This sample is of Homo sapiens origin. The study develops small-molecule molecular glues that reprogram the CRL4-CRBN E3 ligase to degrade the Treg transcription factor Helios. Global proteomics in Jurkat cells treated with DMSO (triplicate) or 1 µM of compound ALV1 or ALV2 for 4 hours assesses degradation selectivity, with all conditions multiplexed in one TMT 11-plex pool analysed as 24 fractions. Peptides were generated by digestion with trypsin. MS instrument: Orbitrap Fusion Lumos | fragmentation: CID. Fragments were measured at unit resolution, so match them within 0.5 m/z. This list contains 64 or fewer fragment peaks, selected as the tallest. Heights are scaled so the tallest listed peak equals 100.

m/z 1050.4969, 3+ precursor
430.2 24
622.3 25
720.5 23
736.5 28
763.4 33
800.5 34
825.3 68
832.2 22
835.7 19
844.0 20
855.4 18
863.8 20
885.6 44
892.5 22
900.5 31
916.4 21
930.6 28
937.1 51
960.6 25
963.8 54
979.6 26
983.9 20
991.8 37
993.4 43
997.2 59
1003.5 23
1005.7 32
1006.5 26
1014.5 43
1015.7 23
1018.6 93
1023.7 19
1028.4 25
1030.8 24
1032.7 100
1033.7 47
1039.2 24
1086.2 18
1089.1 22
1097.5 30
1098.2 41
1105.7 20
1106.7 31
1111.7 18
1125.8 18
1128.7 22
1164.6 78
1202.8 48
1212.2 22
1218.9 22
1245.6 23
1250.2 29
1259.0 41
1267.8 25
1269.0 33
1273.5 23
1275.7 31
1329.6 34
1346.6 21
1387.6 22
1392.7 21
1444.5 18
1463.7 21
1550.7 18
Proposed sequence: [TMT6plex]-VTAEDFVHDVEQSADISQNDVEETSR [0.99]
Molecular formula: C128[13C]4H206N35[15N]O53
Calculated monoisotopic mass: 3148.4635 Da
Precursor error: +1.7 ppm
Cleavages seen: 14 of 25
Source protein: Zinc finger protein 462 (ZNF462, Q96JM2)
Taxon: Homo sapiens
Order taken from the database: V1-T2, A3-D5, V7-H8, V10-E11, S17-D20, V21-E22, E23-T24, S25-R26
Fragment matches: 430.2 -> b2; 622.3 -> b9²⁺; 720.5 -> y6; 736.5 -> b11²⁺; 800.5 -> b12²⁺; 844.0 -> b13²⁺; 892.5 -> b6; 937.1 -> b15²⁺; 993.4 -> b16²⁺; 1128.7 -> b8; 1164.6 -> y10; 1202.8 -> y21²⁺; 1329.6 -> b22²⁺; 1392.7 -> y12; 1444.5 -> b24²⁺; 1463.7 -> y13; 1550.7 -> y14